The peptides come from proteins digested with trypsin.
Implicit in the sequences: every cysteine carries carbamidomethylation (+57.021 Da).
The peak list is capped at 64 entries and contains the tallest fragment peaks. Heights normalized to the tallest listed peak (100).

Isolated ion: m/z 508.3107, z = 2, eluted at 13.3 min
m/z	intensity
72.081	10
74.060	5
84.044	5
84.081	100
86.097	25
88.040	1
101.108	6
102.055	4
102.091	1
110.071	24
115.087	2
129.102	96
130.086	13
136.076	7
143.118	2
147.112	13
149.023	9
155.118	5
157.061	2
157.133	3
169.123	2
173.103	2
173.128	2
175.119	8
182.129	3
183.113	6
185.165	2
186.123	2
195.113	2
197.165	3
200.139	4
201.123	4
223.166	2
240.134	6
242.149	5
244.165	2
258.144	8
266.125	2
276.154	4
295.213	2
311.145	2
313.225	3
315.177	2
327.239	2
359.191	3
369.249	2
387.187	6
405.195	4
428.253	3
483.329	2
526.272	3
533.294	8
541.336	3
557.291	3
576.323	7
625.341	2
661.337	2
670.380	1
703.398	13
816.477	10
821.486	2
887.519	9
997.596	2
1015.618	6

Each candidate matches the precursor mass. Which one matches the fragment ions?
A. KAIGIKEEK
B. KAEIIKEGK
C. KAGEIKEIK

Answer: A (KAIGIKEEK).

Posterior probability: 0.99
Peak identities:
84.081	immonium K-NH3
129.102	y1-H2O
86.097	immonium L/I
130.086	y1-NH3
703.398	y6
147.112	y1
816.477	y7
887.519	y8
258.144	y2-H2O
533.294	y4
387.187	y3-H2O
101.108	a1
1015.618	p
183.113	b2-NH3
84.044	immonium E-H2O
242.149	AIG internal
200.139	b2
405.195	y3
102.055	immonium E
276.154	y2
182.129	b2-H2O
313.225	b3
295.213	b3-H2O
483.329	b5
315.177	y5-NH3^2